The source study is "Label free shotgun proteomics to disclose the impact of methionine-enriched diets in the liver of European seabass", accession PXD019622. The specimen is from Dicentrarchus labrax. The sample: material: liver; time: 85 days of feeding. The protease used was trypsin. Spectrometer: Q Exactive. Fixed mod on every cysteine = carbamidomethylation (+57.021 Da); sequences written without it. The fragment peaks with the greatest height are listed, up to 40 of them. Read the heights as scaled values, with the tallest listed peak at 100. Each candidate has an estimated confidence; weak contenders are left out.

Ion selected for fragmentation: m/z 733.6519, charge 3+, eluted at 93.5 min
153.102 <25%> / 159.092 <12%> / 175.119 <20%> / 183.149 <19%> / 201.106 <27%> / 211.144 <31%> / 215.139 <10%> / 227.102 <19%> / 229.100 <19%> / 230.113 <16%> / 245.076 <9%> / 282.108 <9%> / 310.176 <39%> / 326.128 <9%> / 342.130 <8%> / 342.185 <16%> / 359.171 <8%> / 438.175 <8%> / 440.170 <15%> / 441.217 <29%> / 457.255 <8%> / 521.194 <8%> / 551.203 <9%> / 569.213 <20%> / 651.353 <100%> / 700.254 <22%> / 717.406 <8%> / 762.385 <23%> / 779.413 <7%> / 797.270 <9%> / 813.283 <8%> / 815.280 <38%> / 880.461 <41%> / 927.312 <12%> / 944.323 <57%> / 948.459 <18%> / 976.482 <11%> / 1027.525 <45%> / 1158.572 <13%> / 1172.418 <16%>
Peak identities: 183.149 = int PL-CO | 201.106 = int PM-CO | 211.144 = int PL | 227.102 = int EP | 229.100 = int PM | 230.113 = int TQ | 245.076 = int DE | 310.176 = y2 | 326.128 = b3 | 342.130 = int DEP | 342.185 = int PLM | 438.175 = int GHNE | 440.170 = b4 | 441.217 = y3 | 521.194 = b9²⁺ | 551.203 = b5-H2O | 569.213 = b5 | 651.353 = y5 | 700.254 = b6 | 762.385 = y6-NH3 | 779.413 = y6 | 797.270 = b7-H2O | 815.280 = b7 | 880.461 = y7 | 944.323 = b8 | 1027.525 = y8 | 1158.572 = y9 | 1172.418 = b10
Peptide matches:
  MGHNEMDEPMFTQPLMYK 99%
PTMs: none
Calculated monoisotopic mass: 2197.9305 Da
Explained intensity: 82%
Protein: 2-oxoglutarate dehydrogenase complex component E1 (ogdha, A0A8C4HLG5)
Protein positions: 547-564
Residues the ladder does not order: M1-H3, P14-L15, Y17-K18